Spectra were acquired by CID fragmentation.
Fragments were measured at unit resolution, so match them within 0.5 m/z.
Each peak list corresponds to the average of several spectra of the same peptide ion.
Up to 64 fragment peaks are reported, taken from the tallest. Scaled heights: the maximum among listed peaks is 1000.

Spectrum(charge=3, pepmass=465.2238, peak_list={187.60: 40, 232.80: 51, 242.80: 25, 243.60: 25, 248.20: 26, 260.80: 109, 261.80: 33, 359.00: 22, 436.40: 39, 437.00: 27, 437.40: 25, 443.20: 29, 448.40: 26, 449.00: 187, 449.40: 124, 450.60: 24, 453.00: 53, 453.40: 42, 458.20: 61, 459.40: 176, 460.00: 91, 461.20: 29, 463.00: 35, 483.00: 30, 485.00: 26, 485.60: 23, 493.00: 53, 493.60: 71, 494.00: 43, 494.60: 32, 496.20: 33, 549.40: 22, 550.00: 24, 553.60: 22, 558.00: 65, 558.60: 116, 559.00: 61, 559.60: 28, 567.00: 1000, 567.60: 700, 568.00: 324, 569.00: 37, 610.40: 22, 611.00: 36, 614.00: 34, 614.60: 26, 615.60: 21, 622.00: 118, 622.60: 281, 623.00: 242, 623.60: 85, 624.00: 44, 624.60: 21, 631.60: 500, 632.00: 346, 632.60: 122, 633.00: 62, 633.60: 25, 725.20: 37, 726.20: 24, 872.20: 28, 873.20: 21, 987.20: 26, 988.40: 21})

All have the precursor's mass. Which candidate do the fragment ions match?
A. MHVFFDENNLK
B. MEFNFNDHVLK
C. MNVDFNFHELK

Chosen: B (MEFNFNDHVLK).

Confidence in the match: secure
Peak identities:
y9²⁺ or b9²⁺	567.60
y10²⁺	631.60
y10-H2O²⁺	623.00
parent-H2O³⁺	459.40
b7²⁺	449.40
y4	496.20